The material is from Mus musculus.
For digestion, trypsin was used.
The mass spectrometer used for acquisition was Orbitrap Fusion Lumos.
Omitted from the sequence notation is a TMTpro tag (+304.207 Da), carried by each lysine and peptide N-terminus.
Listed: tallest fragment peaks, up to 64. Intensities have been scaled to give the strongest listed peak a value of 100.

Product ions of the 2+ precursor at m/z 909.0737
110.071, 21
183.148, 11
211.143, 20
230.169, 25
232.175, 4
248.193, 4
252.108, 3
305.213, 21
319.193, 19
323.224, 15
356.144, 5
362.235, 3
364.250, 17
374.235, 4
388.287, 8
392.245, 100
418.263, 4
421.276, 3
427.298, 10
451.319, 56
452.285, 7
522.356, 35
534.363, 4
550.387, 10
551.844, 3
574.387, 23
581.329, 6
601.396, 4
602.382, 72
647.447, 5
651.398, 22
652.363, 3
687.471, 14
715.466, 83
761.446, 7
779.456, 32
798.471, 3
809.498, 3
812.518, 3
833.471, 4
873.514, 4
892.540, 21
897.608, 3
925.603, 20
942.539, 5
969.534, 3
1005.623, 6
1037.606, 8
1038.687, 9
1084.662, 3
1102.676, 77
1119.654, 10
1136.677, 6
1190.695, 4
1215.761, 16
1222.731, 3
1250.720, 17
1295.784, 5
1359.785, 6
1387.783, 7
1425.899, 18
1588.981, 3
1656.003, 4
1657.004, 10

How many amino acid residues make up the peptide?
It has 11 residues.

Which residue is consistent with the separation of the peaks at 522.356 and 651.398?
Delta = 129.042; match: glutamate (E) (residue mass 129.043).

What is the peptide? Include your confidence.
#1 SPILPLIQEAK: 99%

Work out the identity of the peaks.
183.148 internal PI-CO
211.143 internal PI
305.213 tag ion
364.250 a1
392.245 b1
451.319 y1
452.285 internal PLIQ
522.356 y2
534.363 internal PILPL
551.844 y7++
574.387 a3
581.329 internal PLIQE
602.382 b3
647.447 internal PILPLI
651.398 y3
652.363 internal PLIQEA
687.471 a4
715.466 b4
761.446 y4-H2O
779.456 y4
812.518 b5
892.540 y5
897.608 a6
925.603 b6
1005.623 y6
1038.687 b7
1084.662 y7-H2O
1102.676 y7
1215.761 y8
1295.784 b9
1425.899 y10

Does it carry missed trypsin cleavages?
No missed sites.

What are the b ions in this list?
b1, b3, b4, b5, b6, b7 and b9.